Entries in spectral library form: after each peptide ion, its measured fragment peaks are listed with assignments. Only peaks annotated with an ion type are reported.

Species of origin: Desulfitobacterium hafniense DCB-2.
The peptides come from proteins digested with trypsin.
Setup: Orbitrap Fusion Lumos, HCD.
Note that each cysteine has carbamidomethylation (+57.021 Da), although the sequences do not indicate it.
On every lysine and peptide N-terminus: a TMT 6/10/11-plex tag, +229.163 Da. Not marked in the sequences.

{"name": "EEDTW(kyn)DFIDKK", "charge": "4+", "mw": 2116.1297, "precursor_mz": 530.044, "mz_values": [603.288, 424.788, 481.331, 612.380, 554.866, 367.274, 230.172, 488.260, 704.337, 120.082, 1009.440, 376.280, 359.216, 460.265, 676.342, 686.326, 331.221, 585.278, 473.297, 991.430, 894.413, 603.372, 848.569], "intensity_values": [100, 70, 62, 56, 54, 42, 30, 26, 24, 22, 20, 19, 16, 7, 7, 6, 6, 4, 3, 3, 3, 3, 2], "ann": ["b3", "y3(2+)", "y4(2+)", "y6(2+)", "y5(2+)", "y2(2+)", "tag ion", "b2", "b4", "imm. F", "b6", "y1", "b1", "a2", "a4", "b4-H2O", "a1", "b3-H2O", "int(DK)", "b6-H2O", "b5", "y6-H2O(2+)", "y3"]}
Confidence in the match: good, 90%

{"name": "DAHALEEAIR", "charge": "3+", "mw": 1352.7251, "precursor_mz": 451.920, "mz_values": [416.238, 110.072, 277.153, 345.200, 175.120, 388.242, 617.329, 553.297, 230.172, 730.414, 488.286, 157.135, 312.671, 359.243, 801.451, 158.094, 624.335, 243.136, 525.302, 330.132, 271.179, 599.318, 185.130, 259.094, 209.105, 443.217, 215.141, 372.179, 181.110, 102.056, 288.205, 342.216, 201.089, 470.275], "intensity_values": [100, 81, 65, 47, 42, 35, 31, 22, 21, 19, 18, 14, 13, 13, 12, 11, 9, 9, 9, 9, 8, 7, 7, 6, 5, 5, 5, 5, 4, 4, 4, 4, 4, 4], "ann": ["b2", "imm. H", "b3(2+)", "b1", "y1", "a2", "y5", "b3", "tag ion", "y6", "y4", "int(AL-CO)", "b4(2+)", "y3", "y7", "y1-NH3", "b4", "int(LE)", "a3", "int(EEA)", "y2-NH3", "y5-H2O", "int(AL)", "int(EE)", "int(AH)", "int(ALEE)", "int(LE-CO)", "int(LEE)", "int(AH-CO)", "imm. E", "y2", "y3-NH3", "int(EA)", "y4-H2O"]}
Confidence in the match: firm, 99%

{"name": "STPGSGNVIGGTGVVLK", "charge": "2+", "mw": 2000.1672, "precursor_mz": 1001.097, "mz_values": [230.171, 376.278, 418.252, 489.363, 830.425, 317.204, 959.613, 390.257, 588.432, 929.494, 901.499, 1073.701, 512.249, 1072.699, 1042.579, 289.209, 744.523, 413.180, 902.592, 400.242, 631.365, 802.430, 659.360, 572.328, 716.383, 1100.601, 845.572, 1099.601, 1314.690, 687.500, 1413.759], "intensity_values": [100, 60, 45, 44, 43, 41, 35, 32, 26, 26, 19, 19, 17, 16, 15, 14, 14, 13, 10, 10, 8, 7, 7, 7, 7, 6, 6, 5, 5, 5, 4], "ann": ["tag ion", "y1", "b2", "y2", "b7", "b1", "y8", "a2", "y3", "b8", "a8", "y9 isotope", "int(PGSGNV)", "y9", "b9", "a1", "y5", "int(PGSGN)", "y7", "b2-H2O", "a5", "a7", "b5", "b4", "b6", "b10 isotope", "y6", "b10", "b13", "y4", "b14"]}
Confidence in the match: firm, 99%